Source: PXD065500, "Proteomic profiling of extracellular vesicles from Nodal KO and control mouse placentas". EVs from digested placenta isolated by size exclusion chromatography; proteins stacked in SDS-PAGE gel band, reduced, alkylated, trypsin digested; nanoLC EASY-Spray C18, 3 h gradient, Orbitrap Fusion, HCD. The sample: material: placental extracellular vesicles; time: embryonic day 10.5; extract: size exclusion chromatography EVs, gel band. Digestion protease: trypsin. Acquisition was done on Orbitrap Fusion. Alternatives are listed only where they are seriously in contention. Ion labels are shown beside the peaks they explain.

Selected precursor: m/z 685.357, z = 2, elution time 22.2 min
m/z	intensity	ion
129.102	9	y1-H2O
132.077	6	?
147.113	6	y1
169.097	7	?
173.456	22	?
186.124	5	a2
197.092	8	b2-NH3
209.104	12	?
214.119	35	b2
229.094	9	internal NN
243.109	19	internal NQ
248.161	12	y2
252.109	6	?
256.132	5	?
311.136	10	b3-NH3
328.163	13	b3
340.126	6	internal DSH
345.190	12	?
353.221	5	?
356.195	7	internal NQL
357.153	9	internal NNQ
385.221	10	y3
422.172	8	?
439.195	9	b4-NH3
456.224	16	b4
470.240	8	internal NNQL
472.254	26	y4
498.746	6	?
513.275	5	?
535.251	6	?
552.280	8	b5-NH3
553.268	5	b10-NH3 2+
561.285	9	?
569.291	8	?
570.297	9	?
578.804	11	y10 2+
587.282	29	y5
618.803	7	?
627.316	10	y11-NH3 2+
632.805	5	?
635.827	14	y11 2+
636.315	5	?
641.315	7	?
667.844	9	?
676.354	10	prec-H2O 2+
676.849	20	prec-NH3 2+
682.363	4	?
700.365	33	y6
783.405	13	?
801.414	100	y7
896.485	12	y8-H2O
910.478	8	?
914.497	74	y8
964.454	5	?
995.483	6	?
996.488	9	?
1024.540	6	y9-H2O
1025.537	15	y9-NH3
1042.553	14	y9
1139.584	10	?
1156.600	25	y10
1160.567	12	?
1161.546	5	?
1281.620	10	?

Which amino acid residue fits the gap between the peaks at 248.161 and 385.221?
The residue mass of histidine (H) is 137.059, which matches the gap of 137.060.

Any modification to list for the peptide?
No, none.

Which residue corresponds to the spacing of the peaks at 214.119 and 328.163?
A difference of 114.044 is observed; it matches asparagine (N), residue mass 114.043.

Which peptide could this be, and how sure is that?
VNNQLTLDSHTK
Match confidence: 0.99